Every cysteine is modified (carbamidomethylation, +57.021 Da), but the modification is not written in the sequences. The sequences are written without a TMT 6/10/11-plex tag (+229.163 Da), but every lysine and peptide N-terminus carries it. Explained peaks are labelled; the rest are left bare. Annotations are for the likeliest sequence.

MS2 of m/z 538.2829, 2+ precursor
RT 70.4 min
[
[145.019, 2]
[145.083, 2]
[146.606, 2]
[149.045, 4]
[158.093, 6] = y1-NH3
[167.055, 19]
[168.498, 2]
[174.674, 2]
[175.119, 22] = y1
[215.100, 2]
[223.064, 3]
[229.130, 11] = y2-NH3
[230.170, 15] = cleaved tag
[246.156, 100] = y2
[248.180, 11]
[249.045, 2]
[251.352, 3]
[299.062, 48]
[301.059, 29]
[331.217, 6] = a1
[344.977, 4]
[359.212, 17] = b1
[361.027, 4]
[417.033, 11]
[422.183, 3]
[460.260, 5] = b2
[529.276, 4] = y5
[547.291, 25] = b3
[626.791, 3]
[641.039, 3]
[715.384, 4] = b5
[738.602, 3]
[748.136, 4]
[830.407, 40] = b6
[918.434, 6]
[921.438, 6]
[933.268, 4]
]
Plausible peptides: {"ETSPADAR": 0.98}
Calculated mass: 1074.5508 Da; Mass error: +0.4 ppm; Intensity explained: 58%; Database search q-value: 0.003; Source protein: Rho guanine nucleotide exchange factor 1 (ARHGEF1, Q92888); Residues: 796-803; Species: Homo sapiens; Residues whose order the peaks leave open: P4-A5

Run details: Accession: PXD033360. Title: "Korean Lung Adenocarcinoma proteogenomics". Taxon: Homo sapiens. Sample conditions: material: lung tissue; clinical group: never-smoker lung adenocarcinoma without EGFR or ALK alteration; extract: tryptic peptides, high-pH reversed-phase fraction, global proteome; fraction: 23. Proteins were cut into peptides with trypsin. Instrument: Q Exactive; fragmentation: HCD.